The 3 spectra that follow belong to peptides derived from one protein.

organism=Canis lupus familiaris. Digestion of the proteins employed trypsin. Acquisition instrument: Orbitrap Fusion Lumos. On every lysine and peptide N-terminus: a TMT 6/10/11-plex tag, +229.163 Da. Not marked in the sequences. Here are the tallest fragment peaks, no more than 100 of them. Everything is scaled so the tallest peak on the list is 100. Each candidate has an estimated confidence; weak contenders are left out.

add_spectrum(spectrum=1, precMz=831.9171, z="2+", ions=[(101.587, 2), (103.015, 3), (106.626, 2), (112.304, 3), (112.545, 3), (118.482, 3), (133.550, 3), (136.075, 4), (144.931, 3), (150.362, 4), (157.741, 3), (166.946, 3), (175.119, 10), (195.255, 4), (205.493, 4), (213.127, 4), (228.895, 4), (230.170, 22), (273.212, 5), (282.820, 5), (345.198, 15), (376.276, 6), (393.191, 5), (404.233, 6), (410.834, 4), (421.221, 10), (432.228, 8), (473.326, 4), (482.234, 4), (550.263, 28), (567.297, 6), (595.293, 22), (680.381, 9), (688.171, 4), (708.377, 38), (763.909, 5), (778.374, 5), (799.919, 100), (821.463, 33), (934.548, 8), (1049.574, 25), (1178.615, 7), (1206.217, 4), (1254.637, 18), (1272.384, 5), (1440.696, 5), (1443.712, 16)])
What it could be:
#1 DSYLILDEYM[Oxidation]R | high
Ion assignments: 136.075 [imm(Y)], 175.119 [y1], 230.170 [whole tag], 345.198 [b1], 404.233 [a2], 421.221 [y3-CH4SO], 432.228 [b2], 550.263 [y4-CH4SO], 567.297 [a3], 595.293 [b3], 680.381 [a4], 708.377 [b4], 778.374 [y6-CH4SO], 799.919 [precursor-CH4SO^2+], 821.463 [b5], 934.548 [b6], 1049.574 [b7], 1178.615 [b8], 1254.637 [y10-CH4SO]

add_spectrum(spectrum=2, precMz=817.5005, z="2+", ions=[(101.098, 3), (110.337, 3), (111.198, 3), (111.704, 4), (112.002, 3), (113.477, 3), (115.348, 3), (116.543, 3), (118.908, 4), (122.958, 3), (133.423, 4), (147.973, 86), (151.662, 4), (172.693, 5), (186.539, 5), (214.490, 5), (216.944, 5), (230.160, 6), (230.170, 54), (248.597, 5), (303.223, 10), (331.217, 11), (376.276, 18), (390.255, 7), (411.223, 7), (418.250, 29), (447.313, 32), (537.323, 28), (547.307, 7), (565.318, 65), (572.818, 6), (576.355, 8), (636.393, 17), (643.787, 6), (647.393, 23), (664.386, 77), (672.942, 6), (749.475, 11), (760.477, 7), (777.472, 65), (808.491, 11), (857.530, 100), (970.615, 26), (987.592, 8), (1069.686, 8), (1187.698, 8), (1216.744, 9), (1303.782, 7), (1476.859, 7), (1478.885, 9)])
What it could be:
#1 TSFVLPLAEAK | high
Ion assignments: 230.170 [whole tag], 303.223 [a1], 331.217 [b1], 376.276 [y1], 390.255 [a2], 411.223 [internal-PLAE], 418.250 [b2], 447.313 [y2], 537.323 [a3], 547.307 [b3-H2O], 565.318 [b3], 576.355 [y3], 636.393 [a4], 647.393 [y4], 664.386 [b4], 749.475 [a5], 760.477 [y5], 777.472 [b5], 808.491 [precursor-H2O^2+], 857.530 [y6], 970.615 [y7], 1069.686 [y8], 1187.698 [b9], 1216.744 [y9], 1303.782 [y10]

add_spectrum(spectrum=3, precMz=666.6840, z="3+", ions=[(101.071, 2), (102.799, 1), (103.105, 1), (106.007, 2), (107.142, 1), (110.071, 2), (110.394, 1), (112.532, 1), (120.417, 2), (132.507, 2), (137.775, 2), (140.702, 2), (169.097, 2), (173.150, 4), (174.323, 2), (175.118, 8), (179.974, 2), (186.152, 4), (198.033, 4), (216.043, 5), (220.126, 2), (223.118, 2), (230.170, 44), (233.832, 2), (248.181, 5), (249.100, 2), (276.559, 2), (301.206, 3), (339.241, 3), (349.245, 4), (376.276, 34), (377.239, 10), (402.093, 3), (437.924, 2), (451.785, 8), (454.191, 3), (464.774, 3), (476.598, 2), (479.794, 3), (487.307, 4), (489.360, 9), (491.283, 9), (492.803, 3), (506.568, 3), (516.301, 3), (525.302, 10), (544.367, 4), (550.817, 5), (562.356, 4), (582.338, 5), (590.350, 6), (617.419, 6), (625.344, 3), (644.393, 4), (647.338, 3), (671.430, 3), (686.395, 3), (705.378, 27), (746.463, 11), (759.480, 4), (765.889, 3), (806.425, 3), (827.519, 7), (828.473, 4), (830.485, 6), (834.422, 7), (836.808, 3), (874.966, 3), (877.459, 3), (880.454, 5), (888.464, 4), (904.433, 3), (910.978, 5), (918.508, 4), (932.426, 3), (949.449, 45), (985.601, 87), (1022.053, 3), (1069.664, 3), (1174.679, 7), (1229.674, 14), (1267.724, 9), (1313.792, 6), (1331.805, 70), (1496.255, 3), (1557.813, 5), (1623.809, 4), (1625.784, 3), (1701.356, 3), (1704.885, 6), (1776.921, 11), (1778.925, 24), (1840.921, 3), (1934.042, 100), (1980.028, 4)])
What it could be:
#1 FNVDEDM[Oxidation]REQIK | high
Ion assignments: 101.071 [imm(Q)], 230.170 [whole tag], 349.245 [a1], 376.276 [y1], 377.239 [b1], 451.785 [y5^2+], 489.360 [y2], 491.283 [b2], 516.301 [y6-H2O^2+], 525.302 [y6^2+], 562.356 [a3], 590.350 [b3], 617.419 [y3], 647.338 [y8^2+], 705.378 [b4], 746.463 [y4], 806.425 [a5], 834.422 [b5], 932.426 [b6-NH3], 949.449 [b6], 985.601 [y6-CH4SO], 1229.674 [y8-CH4SO], 1557.813 [y11-CH4SO]

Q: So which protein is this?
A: S-adenosylmethionine-dependent nucleotide dehydratase RSAD2 (RSAD2, A0A8C0Q416).

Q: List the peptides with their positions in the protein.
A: TSFVLPLAEAK (96-106), FNVDEDMREQIK (227-238), DSYLILDEYMR (299-309).

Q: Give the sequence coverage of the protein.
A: Residue count: 34 covered of 361 total (9%).